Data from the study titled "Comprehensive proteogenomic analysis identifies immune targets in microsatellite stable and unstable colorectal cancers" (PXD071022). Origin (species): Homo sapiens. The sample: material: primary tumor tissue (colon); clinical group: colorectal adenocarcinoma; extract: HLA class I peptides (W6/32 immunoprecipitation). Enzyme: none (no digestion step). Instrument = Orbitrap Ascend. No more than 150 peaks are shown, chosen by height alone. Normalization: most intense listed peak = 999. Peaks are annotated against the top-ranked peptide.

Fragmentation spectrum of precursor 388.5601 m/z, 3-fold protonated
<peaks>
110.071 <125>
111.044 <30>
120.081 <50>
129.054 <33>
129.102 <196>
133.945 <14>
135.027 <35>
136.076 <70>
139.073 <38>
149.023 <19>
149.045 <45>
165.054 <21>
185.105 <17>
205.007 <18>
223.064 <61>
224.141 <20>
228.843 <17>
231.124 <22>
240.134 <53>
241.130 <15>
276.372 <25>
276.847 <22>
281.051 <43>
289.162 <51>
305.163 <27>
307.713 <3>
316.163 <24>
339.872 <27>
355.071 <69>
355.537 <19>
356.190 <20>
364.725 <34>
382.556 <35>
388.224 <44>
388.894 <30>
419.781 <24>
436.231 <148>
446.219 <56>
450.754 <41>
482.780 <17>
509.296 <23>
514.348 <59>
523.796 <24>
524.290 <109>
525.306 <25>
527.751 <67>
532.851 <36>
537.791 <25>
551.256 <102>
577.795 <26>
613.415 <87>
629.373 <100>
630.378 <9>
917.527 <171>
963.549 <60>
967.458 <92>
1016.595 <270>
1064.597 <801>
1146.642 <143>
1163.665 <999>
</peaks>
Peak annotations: 436.231 y3 | 551.256 y4 | 963.549 y7 | 1064.597 y8 | 355.537 y8+++ | 613.415 b5 | 364.725 b6++ | 305.163 y2-NH3 | 523.796 y8-H2O++ | 524.290 y8-NH3++ | 382.556 p-H2O+++ | 1163.665 p | 514.348 int(TRKK) | 120.081 imm. F
Potential peptides: {"VTRKKDNRF": "98%"}
Mods: none; Molecular formula: C50H86N18O14; Mass error: +1.2 ppm; Intensity explained: 52%; Backbone bonds with an ion: 4 of 8; Source protein: Transcription elongation factor SPT5 (SUPT5H, O00267); Taxon: Homo sapiens